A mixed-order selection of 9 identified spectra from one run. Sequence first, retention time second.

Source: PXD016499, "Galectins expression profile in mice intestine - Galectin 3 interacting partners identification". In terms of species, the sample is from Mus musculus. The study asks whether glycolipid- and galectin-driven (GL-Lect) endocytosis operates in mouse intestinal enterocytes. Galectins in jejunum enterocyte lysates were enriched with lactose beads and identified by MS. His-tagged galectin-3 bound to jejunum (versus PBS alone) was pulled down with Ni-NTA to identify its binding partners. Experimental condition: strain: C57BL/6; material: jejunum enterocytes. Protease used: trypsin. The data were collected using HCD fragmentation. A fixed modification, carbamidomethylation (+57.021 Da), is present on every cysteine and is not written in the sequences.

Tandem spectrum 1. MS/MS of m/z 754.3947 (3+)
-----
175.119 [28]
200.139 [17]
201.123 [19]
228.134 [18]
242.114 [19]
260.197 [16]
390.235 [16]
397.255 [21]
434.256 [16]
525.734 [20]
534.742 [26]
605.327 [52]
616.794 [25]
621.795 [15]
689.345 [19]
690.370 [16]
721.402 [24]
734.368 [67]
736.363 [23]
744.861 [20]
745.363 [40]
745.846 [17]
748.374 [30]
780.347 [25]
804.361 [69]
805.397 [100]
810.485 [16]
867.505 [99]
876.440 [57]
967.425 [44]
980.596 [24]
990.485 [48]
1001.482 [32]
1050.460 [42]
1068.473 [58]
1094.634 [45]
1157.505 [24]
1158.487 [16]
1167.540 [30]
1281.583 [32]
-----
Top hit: GRVNFDDYTVNLGGLKDHIK [0.99]
Labelled peaks: 200.139 is int NL-28 | 201.123 is int TV | 228.134 is int NL | 260.197 is y2 | 397.255 is y3 | 434.256 is y8^2+ | 525.734 is b9-18^2+ | 534.742 is b9^2+ | 689.345 is b6 | 745.846 is b14-18^2+ | 804.361 is b7 | 810.485 is y7 | 867.505 is y8 | 967.425 is b8 | 980.596 is y9 | 1001.482 is b18^2+ | 1050.460 is b9-18 | 1068.473 is b9 | 1094.634 is y10 | 1167.540 is b10 | 1281.583 is b11
Recorded at 57.4 min

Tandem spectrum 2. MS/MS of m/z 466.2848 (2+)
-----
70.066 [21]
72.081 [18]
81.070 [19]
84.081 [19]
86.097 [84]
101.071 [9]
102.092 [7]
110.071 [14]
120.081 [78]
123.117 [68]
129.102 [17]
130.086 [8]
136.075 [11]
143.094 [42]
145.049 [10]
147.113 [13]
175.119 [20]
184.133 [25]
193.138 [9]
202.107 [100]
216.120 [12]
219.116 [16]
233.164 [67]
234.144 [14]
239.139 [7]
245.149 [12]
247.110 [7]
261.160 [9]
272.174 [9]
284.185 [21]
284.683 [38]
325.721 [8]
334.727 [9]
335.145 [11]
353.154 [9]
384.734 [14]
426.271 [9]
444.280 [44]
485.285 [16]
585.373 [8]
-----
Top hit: FIQVPLSK [0.99]
Labelled peaks: 70.066 is Imm-P | 72.081 is Imm-V | 84.081 is Imm-K-17 | 86.097 is Imm-L/I | 101.071 is Imm-Q | 120.081 is Imm-F | 129.102 is y1-18 | 130.086 is y1-17 | 147.113 is y1 | 233.164 is a2 | 234.144 is y2 | 261.160 is b2 | 426.271 is y4-18 | 444.280 is y4
Recorded at 54.6 min

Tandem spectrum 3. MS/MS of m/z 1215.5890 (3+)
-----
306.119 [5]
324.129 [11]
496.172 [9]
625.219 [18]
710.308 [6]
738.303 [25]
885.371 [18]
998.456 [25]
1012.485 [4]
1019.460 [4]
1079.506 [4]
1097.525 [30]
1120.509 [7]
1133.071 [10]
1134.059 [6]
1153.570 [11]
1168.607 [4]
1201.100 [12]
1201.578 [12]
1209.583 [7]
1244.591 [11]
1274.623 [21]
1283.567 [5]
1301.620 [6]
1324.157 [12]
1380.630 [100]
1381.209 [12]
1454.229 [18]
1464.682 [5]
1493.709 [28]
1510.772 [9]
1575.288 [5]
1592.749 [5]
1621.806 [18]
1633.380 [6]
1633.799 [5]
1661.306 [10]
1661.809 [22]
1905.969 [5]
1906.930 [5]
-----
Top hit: ADHGDEIFLVFGYQFGNIKLPYTEEEEQLSR [0.99]
Labelled peaks: 306.119 is b3-18 | 324.129 is b3 | 496.172 is b5 | 625.219 is b6 | 710.308 is a7 | 738.303 is b7 | 885.371 is b8 | 998.456 is b9 | 1012.485 is b18^2+ | 1019.460 is y8 | 1079.506 is b10-18 | 1097.525 is b10 | 1120.509 is y9 | 1133.071 is b20^2+ | 1153.570 is y29^3+ | 1201.100 is y20^2+ | 1209.583 is parent-18^3+ | 1244.591 is b11 | 1274.623 is y21^2+ | 1283.567 is y10 | 1301.620 is b12 | 1324.157 is y22^2+ | 1380.630 is y11 | 1454.229 is y24^2+ | 1464.682 is b13 | 1493.709 is y12 | 1510.772 is y25^2+ | 1575.288 is y26^2+ | 1592.749 is b14 | 1621.806 is y13 | 1661.306 is y28^2+ | 1661.809 is y28^2+ 13C | 1905.969 is y16
Recorded at 97.4 min

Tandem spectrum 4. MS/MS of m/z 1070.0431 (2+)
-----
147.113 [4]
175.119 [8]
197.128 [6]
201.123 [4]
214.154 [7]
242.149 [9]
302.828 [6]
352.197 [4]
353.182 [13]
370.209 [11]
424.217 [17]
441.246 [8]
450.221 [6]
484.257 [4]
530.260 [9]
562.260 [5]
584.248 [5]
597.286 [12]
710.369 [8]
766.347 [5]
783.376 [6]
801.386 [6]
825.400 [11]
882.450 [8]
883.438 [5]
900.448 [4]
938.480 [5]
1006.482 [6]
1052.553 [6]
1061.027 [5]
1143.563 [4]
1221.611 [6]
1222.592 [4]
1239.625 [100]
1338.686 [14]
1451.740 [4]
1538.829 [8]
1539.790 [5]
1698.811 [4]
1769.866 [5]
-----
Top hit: QLQACSLVPGFIDIFSESK [0.99]
Labelled peaks: 147.113 is y1 | 197.128 is int VP | 201.123 is int SL | 214.154 is a2 | 242.149 is b2 | 352.197 is b3-18 | 353.182 is b3-17 | 370.209 is b3 | 424.217 is b4-17 | 441.246 is b4 | 450.221 is y4 | 530.260 is int PGFID | 584.248 is b5-17 | 597.286 is y5 | 710.369 is y6 | 783.376 is b7-18 | 801.386 is b7 | 825.400 is y7 | 882.450 is b8-18 | 883.438 is b8-17 | 900.448 is b8 | 938.480 is y8 | 1061.027 is parent-18^2+ | 1221.611 is y11-18 | 1222.592 is y11-17 | 1239.625 is y11 | 1338.686 is y12 | 1538.829 is y14 | 1698.811 is y15 | 1769.866 is y16
Recorded at 102.4 min

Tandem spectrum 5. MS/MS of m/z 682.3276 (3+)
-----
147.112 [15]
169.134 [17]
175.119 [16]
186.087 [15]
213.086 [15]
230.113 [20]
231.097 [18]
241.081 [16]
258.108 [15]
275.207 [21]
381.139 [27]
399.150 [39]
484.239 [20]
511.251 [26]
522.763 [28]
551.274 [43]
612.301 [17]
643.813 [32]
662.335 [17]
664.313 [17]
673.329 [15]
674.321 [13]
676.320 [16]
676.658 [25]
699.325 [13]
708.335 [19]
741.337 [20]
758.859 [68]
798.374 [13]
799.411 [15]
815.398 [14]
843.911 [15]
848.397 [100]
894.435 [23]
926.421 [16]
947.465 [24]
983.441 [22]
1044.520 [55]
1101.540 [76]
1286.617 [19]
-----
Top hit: QETGITEGQGPVGEEEEKK [0.99]
Labelled peaks: 147.112 is y1 | 186.087 is int GQ | 213.086 is int ET-18 | 230.113 is a2 | 231.097 is int ET | 241.081 is b2-17 | 258.108 is b2 | 275.207 is y2 | 399.150 is b4-17 | 511.251 is b5-18 | 522.763 is y9^2+ | 551.274 is y10^2+ | 612.301 is b6-18 | 643.813 is y12^2+ | 662.335 is y5 | 676.320 is parent-18^3+ | 676.658 is parent-18^3+ 13C | 699.325 is y13-18^2+ | 708.335 is y13^2+ | 741.337 is b7-18 | 758.859 is y14^2+ | 815.398 is y15^2+ | 843.911 is y16^2+ | 848.397 is y7 | 894.435 is y17^2+ | 926.421 is b9-18 | 947.465 is y8 | 983.441 is b10-18 | 1044.520 is y9 | 1101.540 is y10 | 1286.617 is y12
Recorded at 31.3 min

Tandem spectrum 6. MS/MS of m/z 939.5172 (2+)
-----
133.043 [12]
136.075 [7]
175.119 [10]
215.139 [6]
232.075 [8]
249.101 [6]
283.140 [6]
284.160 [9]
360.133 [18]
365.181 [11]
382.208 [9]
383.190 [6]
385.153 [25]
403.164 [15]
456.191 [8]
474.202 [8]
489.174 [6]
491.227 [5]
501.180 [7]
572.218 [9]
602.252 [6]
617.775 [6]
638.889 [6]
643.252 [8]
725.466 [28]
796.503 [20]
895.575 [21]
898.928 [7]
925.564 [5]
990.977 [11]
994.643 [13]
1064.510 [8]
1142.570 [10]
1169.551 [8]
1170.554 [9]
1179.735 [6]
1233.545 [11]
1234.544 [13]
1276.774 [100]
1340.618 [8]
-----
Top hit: ELCAQPGQVVAPGALLVR [0.99]
Labelled peaks: 133.043 is Imm-C(cam) | 175.119 is y1 | 215.139 is a2 | 232.075 is int CA | 283.140 is int QPG | 360.133 is int CAQ | 382.208 is int PGQV | 385.153 is b3-18 | 403.164 is b3 | 456.191 is b4-18 | 474.202 is b4 | 638.889 is y13^2+ | 725.466 is y7 | 796.503 is y8 | 895.575 is y9 | 994.643 is y10 | 1064.510 is b10-18 | 1276.774 is y13
Recorded at 74.2 min

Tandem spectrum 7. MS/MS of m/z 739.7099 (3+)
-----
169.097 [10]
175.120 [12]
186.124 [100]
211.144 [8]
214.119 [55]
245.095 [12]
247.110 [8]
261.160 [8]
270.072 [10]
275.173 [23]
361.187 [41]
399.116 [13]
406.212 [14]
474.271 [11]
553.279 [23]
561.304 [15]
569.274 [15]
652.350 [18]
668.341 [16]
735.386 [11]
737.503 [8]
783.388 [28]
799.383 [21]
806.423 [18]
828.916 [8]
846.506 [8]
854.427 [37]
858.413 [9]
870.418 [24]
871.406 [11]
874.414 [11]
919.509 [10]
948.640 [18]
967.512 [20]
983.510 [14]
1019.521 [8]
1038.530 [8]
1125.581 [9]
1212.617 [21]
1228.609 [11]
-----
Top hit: NVFLSPM(ox)SISSALAMVFMGAK [0.98]
Labelled peaks: 186.124 is a2 | 214.119 is b2 | 245.095 is int PM(ox) | 261.160 is int FL | 275.173 is y3 | 361.187 is b3 | 406.212 is y4 | 474.271 is b4 | 553.279 is y5 | 561.304 is b5 | 652.350 is y6 | 783.388 is y7 | 828.916 is y16^2+ | 854.427 is y8 | 874.414 is b8-18 | 967.512 is y9 | 1125.581 is y11 | 1212.617 is y12
Recorded at 105.9 min

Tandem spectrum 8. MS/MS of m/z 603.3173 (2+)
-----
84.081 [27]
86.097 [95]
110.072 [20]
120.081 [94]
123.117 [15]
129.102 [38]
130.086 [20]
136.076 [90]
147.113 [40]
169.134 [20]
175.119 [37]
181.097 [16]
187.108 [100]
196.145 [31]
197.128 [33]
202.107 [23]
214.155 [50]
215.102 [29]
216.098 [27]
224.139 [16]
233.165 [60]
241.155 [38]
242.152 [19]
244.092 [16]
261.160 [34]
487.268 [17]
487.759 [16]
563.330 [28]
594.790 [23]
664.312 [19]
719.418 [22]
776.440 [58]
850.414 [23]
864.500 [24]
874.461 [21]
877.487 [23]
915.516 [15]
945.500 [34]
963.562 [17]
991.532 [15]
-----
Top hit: DVNTGGVFQLR [0.99]
Labelled peaks: 86.097 is Imm-L/I | 120.081 is Imm-F | 175.119 is y1 | 187.108 is a2 | 215.102 is b2 | 216.098 is int TGG | 487.268 is y9-18^2+ | 487.759 is y9-17^2+ | 563.330 is y4 | 719.418 is y6 | 776.440 is y7 | 877.487 is y8 | 991.532 is y9
Recorded at 63.9 min

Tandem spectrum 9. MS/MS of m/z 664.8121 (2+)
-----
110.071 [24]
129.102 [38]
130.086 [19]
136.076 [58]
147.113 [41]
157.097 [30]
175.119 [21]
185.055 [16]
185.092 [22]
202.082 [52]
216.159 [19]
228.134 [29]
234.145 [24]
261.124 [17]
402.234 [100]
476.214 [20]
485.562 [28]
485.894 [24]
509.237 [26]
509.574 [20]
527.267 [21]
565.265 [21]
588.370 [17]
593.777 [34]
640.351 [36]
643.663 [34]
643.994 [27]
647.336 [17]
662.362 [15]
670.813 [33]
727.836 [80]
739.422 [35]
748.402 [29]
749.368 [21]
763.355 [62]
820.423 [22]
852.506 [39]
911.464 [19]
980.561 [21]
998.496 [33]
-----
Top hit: SNESYCSLQIK [0.99]
Labelled peaks: 129.102 is y1-18 | 130.086 is y1-17 | 136.076 is Imm-Y | 147.113 is y1 | 185.055 is b2-17 | 202.082 is b2 | 588.370 is y5 | 748.402 is y6 | 911.464 is y7 | 998.496 is y8
Probable co-eluting peptide: SPYQLVLQHSR, 2+, precursor 664.36. Ions: 175.119 is y1 | 185.092 is b2 | 476.214 is b4 | 527.267 is y4 | 640.351 is y5 | 739.422 is y6 | 852.506 is y7 | 980.561 is y8
Recorded at 43.0 min